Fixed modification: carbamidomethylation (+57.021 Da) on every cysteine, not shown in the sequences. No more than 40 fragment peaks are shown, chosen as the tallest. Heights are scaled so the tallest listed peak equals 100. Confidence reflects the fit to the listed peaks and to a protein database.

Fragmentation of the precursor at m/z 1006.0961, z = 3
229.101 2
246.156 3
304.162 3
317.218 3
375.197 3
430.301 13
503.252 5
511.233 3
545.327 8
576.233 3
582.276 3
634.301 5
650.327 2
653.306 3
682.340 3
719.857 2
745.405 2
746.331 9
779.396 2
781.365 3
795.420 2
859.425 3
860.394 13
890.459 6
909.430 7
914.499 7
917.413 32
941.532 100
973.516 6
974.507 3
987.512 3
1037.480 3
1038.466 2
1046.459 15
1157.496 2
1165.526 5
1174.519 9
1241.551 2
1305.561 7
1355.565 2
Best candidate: MPPGGAAAQQQGAGMDDQMQEGPEMQEAR
Certainty: near certain, 99%
Not ruled out: none close
Intensity explained: 40%
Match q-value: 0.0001
Order not shown by the fragments: M1-P2, P3-A6, G12-A13, G14-Q18, P23-E24, A28-R29
Annotation: b2 = 229.10, y2 = 246.16, y3 = 375.20, y4 = 503.25, b6 = 511.23, b7 = 582.28, y5 = 634.30, b8 = 653.31, b9 = 781.37, y7 = 860.39, b10 = 909.43, y8 = 917.41, b11 = 1037.48, y9 = 1046.46, y10-NH3 = 1157.50, b13 = 1165.53, y10 = 1174.52, y11 = 1305.56

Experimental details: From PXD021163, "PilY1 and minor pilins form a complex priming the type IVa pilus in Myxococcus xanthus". The sample was prepared from Myxococcus xanthus DK 1622. Experimental condition: strain: DK1622 derivative. Proteolytic enzyme: trypsin. Note that the instrument was Q Exactive.